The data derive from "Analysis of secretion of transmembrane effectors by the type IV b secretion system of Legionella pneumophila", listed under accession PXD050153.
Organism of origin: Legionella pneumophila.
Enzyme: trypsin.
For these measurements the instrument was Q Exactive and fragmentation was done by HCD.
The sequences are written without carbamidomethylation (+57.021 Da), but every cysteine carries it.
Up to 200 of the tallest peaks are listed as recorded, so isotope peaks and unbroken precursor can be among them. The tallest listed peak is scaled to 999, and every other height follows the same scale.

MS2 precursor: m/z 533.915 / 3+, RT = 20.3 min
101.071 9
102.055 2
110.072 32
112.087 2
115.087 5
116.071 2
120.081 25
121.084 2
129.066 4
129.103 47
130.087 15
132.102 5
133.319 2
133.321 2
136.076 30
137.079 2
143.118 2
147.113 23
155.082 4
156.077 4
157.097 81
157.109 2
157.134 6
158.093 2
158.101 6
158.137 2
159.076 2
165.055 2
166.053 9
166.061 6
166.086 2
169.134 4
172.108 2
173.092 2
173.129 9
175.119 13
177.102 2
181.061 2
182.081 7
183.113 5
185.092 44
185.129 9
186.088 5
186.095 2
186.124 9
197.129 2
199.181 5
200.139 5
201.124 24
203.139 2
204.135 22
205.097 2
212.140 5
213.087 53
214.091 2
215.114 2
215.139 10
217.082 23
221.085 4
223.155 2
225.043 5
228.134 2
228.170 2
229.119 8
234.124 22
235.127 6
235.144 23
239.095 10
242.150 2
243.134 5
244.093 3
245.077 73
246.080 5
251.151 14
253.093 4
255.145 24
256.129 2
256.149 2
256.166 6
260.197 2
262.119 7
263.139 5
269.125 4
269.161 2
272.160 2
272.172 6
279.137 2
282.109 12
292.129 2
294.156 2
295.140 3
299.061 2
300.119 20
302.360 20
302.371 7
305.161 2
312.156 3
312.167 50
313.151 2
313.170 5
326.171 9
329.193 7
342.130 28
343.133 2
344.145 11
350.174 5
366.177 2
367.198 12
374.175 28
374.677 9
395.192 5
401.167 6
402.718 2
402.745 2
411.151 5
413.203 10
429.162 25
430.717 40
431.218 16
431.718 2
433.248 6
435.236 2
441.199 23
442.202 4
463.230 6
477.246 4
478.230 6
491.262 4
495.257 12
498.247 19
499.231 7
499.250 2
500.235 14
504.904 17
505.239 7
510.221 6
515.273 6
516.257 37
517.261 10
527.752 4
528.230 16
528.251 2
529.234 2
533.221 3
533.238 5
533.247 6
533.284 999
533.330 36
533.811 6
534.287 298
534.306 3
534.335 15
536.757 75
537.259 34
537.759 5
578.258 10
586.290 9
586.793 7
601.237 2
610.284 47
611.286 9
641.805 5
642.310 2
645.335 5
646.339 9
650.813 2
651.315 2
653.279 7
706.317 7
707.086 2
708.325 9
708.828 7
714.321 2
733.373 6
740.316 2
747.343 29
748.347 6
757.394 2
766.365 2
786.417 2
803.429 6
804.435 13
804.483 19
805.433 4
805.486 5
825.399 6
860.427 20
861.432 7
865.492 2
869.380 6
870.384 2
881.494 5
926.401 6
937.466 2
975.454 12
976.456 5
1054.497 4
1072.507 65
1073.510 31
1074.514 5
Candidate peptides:
1. SPDEVPDLHDQYGK, 0.99
Modified residues: none
Peptide ends: one end was not made by the enzyme
Order taken from the database: none
Labelled peaks: 101.071 imm Q; 102.055 imm E; 110.072 imm H; 129.103 y1-H2O; 130.087 y1-NH3; 136.076 imm Y; 137.079 imm Y iso1; 147.113 y1; 157.097 a2; 169.134 int. VP-CO; 185.092 b2; 186.095 b2 iso1; 186.124 y2-H2O; 197.129 int. VP; 201.124 int. EV-CO; 204.135 y2; 213.087 int. PD; 214.091 int. PD iso1; 217.082 int. DE-CO; 223.155 int. LH-CO; 229.119 int. EV; 244.093 int. DQ; 245.077 int. DE; 246.080 int. DE iso1; 251.151 int. LH; 253.093 int. HD; 282.109 b3-H2O; 292.129 int. QY; 300.119 b3; 312.156 int. VPD; 326.171 int. EVP; 342.130 int. PDE; 343.133 int. PDE iso1; 344.145 int. DEV; 350.174 y3-NH3; 366.177 int. DLH; 367.198 y3; 374.175 y6^2+; 374.677 y6^2+ iso1; 401.167 a4; 411.151 b4-H2O; 429.162 b4; 430.717 y7^2+; 431.218 y7^2+ iso1; 431.718 y7^2+ iso2; 441.199 int. PDEV; 442.202 int. PDEV iso1; 463.230 int. PDLH; 477.246 y4-H2O; 478.230 y4-NH3; 495.257 y4; 500.235 a5; 504.904 y13^3+; 505.239 y13^3+ iso1; 510.221 b5-H2O; 527.752 y9-H2O^2+; 528.230 b5; 528.251 y9-H2O^2+ iso1; 529.234 b5 iso1; 536.757 y9^2+; 537.259 y9^2+ iso1; 537.759 y9^2+ iso2; 578.258 int. PDLHD; 586.290 y10^2+; 586.793 y10^2+ iso1; 610.284 y5; 611.286 y5 iso1; 641.805 y11-H2O^2+; 642.310 y11-H2O^2+ iso1; 650.813 y11^2+; 651.315 y11^2+ iso1; 653.279 int. PDEVPD; 706.317 int. PDLHDQ; 708.325 y12^2+; 708.828 y12^2+ iso1; 740.316 b7; 747.343 y6; 748.347 y6 iso1; 860.427 y7; 861.432 y7 iso1; 975.454 y8; 976.456 y8 iso1; 1054.497 y9-H2O; 1072.507 y9; 1073.510 y9 iso1; 1074.514 y9 iso2